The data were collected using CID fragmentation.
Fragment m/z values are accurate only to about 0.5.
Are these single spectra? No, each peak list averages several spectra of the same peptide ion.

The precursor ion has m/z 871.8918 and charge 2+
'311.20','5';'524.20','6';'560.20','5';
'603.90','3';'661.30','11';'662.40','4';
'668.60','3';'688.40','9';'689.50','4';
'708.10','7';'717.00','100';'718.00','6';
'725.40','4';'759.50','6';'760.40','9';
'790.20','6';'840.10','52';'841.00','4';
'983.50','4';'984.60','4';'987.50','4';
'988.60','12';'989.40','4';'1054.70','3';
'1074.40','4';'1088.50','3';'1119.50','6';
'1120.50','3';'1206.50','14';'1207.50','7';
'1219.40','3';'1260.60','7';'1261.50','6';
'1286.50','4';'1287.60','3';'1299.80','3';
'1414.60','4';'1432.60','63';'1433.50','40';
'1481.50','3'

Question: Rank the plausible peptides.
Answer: {"YM[+15.9949]PESMDIVHYVDK": "near certain"}

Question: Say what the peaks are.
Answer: 311.20 (b2) | 524.20 (y4) | 560.20 (y9++) | 603.90 (y10++) | 661.30 (y5) | 662.40 (y5 M+1) | 717.00 (y12++) | 760.40 (y6) | 983.50 (b8) | 988.60 (y8) | 989.40 (y8 M+1) | 1119.50 (y9) | 1120.50 (y9 M+1) | 1206.50 (y10) | 1207.50 (y10 M+1) | 1219.40 (b10) | 1414.60 (y12-H2O) | 1432.60 (y12) | 1433.50 (y12 M+1) | 1481.50 (b12)

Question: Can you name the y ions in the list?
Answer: y4, y5, y6, y8, y9, y10 and y12.